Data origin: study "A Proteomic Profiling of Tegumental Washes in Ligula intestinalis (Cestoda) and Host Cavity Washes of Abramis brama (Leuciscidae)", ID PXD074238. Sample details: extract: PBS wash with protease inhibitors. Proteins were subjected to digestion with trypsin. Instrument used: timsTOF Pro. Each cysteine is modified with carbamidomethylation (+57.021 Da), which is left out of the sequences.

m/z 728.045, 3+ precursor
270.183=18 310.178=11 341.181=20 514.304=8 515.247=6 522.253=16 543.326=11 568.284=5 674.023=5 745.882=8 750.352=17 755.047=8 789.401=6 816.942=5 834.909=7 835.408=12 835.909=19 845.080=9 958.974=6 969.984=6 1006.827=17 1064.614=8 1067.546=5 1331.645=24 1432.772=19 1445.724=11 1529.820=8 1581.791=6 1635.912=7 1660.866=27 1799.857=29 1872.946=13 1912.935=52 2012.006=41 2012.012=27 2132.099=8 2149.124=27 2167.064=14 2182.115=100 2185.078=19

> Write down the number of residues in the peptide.
20 residues in total.

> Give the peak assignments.
b_3: 270.183
y_2: 310.178
internal-PDK: 341.181
b_5: 514.304
y_4: 522.253
y_6: 750.352
y_15 2+: 834.909
y_15 2+ 13C: 835.408
y_15 2+ 13C2: 835.909
b_10: 1064.614
y_12: 1331.645
b_14: 1432.772
b_15: 1529.820
y_14: 1581.791
b_16: 1660.866
y_16: 1799.857
b_18: 1872.946
y_17: 1912.935
y_18: 2012.006
prec: 2182.115

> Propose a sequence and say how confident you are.
AVVLMSHLGRPDGVPMPDKY (secure, 99%)

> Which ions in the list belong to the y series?
y2, y4, y6, y12, y14, y15, y16, y17 and y18.

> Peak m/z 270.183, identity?
The signal at m/z 270.183 is annotated b_3: the first 3 residues (AVV), charge 1+.

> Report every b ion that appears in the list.
b3, b5, b10, b14, b15, b16 and b18.

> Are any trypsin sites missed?
1, namely after K19.